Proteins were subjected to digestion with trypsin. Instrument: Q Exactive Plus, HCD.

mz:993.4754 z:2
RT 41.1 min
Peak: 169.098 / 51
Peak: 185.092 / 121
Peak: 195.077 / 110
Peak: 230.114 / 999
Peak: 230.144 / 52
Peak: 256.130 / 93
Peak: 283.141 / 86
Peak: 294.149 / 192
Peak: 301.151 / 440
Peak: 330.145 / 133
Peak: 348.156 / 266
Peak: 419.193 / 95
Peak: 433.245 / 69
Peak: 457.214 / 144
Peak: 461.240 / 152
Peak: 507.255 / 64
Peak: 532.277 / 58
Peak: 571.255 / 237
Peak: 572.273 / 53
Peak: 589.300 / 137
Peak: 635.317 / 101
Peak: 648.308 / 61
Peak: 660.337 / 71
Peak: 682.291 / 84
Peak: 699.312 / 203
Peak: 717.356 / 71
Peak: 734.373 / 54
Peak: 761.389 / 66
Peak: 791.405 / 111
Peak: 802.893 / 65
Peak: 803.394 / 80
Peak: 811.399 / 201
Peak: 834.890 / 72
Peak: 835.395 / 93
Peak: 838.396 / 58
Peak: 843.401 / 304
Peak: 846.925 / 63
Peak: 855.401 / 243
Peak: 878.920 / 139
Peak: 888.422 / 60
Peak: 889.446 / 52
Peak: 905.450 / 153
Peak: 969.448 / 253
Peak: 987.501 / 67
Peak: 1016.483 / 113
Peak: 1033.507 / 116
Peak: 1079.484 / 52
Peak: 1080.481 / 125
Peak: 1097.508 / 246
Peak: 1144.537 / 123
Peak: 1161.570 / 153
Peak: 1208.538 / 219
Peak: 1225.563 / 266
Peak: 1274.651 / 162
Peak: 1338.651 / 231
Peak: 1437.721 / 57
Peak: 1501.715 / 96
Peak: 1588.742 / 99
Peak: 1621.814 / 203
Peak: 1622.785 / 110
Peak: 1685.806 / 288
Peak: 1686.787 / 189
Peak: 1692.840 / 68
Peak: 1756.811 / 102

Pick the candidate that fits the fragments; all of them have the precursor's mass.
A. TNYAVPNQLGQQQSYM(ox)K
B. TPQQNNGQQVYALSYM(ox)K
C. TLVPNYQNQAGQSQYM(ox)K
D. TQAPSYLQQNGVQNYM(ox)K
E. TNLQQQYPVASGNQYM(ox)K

D, sequence TQAPSYLQQNGVQNYM(ox)K. Series b and y, matched ions: 3 for A, 2 for B, 2 for C, 18 for D and 3 for E.

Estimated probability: 99%
Peak labels:
294.15 → y2
457.21 → y3
571.26 → y4
699.31 → y5
855.40 → y7
969.45 → y8
1097.51 → y9
1225.56 → y10
1338.65 → y11
1501.72 → y12
1588.74 → y13
1685.81 → y14
843.40 → y14++
878.92 → y15++
230.11 → b2
301.15 → b3
761.39 → b7
889.45 → b8
507.26 → y4-CH4SO
635.32 → y5-CH4SO
682.29 → y5-NH3
791.41 → y7-CH4SO
905.45 → y8-CH4SO
1033.51 → y9-CH4SO
1080.48 → y9-NH3
1161.57 → y10-CH4SO
1208.54 → y10-NH3
1274.65 → y11-CH4SO
1437.72 → y12-CH4SO
811.40 → y14-CH4SO++
834.89 → y14-NH3++
1692.84 → y15-CH4SO
846.93 → y15-CH4SO++
283.14 → b3-H2O
169.10 → internal-AP
185.09 → internal-PS
256.13 → internal-APS
330.15 → internal-PSY-H2O
348.16 → internal-PSY
419.19 → internal-APSY
461.24 → internal-PSYL
589.30 → internal-PSYLQ
717.36 → internal-PSYLQQ
835.40 → y14-NH3++ 13C